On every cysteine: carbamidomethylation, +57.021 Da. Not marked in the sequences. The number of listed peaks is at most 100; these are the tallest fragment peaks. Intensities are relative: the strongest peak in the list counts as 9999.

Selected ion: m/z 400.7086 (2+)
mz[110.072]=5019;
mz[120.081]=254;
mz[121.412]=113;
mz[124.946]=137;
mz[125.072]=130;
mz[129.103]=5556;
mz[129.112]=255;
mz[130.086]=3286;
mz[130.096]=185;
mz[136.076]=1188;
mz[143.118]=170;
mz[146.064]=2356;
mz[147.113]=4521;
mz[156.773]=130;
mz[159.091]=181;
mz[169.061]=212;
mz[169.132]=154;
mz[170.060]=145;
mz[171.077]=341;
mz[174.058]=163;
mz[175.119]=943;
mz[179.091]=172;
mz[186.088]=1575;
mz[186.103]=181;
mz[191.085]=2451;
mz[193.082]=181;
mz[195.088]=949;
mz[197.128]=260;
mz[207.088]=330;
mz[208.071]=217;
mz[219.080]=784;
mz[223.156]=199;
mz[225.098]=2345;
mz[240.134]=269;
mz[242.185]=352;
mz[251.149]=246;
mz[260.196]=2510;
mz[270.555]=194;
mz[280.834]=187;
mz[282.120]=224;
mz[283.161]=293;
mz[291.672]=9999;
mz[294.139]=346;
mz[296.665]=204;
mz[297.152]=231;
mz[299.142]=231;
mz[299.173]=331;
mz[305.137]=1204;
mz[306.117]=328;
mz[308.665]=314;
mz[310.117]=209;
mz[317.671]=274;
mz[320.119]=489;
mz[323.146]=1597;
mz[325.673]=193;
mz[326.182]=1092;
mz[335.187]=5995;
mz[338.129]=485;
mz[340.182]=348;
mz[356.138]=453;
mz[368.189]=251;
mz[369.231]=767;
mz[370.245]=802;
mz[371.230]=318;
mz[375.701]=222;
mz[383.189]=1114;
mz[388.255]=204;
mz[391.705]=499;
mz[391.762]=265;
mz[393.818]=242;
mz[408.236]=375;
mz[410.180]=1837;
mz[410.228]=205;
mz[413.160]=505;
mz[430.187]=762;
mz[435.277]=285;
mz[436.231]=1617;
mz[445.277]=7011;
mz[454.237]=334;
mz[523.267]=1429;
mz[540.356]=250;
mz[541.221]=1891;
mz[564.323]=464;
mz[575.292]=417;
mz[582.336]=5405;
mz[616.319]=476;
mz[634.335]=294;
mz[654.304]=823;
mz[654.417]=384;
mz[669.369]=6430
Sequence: MSHGQLK
Match confidence: firm, 99%
Formula: C33H57N11O10S
Explained intensity: 78%
Bond coverage: 6 of 6
Protein match: Zinc finger protein 19 (ZNF19, P17023)
Measured neutral mass: 799.403 Da
Interpreted peaks: 147.113 is y1, 260.196 is y2, 388.255 is y3, 445.277 is y4, 582.336 is y5, 291.672 is y5^2, 669.369 is y6, 335.187 is y6^2, 219.080 is b2, 356.138 is b3, 413.160 is b4, 541.221 is b5, 654.304 is b6, 129.103 is y1-H2O, 130.086 is y1-NH3, 242.185 is y2-H2O, 370.245 is y3-H2O, 371.230 is y3-NH3, 283.161 is y5-NH3^2, 326.182 is y6-H2O^2, 338.129 is b3-H2O, 191.085 is a2, 391.705 is precursor-H2O^2, 186.088 is internal GQ, 195.088 is internal HG, 207.088 is internal SH-H2O, 225.098 is internal SH, 282.120 is internal SHG, 299.173 is internal GQL, 323.146 is internal HGQ, 410.180 is internal SHGQ, 436.231 is internal HGQL, 110.072 is Imm-H

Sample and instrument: This one is from Homo sapiens. The technique used to fragment the peptides was HCD.